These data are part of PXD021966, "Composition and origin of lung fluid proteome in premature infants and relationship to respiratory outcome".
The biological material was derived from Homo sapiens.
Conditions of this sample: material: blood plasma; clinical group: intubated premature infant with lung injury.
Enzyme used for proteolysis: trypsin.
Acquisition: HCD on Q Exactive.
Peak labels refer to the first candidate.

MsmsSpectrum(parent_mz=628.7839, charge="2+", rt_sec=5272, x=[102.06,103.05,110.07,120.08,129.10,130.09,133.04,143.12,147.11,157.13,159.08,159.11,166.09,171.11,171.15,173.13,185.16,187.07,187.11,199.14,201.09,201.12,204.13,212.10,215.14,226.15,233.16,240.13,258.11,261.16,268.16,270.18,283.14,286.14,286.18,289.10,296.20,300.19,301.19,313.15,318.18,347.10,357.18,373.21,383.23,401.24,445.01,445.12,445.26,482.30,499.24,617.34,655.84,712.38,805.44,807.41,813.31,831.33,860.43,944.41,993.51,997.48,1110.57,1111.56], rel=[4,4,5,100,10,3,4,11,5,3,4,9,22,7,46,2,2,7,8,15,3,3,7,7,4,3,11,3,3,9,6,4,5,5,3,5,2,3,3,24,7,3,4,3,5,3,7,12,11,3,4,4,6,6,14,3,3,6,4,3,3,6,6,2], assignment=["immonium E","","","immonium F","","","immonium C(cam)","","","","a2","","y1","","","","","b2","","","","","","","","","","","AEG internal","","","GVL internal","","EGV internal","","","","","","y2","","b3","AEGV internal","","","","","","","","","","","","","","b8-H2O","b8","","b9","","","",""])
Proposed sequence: GEC(+57.02)QAEGVLFF
ID confidence: 99%
Mods: carbamidomethylation on C3 | Formula: C56H81N13O18S | Monoisotopic mass: 1255.5543 Da | Error: -0.9 ppm | Explained intensity: 38% | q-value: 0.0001 | Protein: Hemopexin (HPX, P02790) | Observed mass: 1255.553 Da | Specificity: one end was not made by the enzyme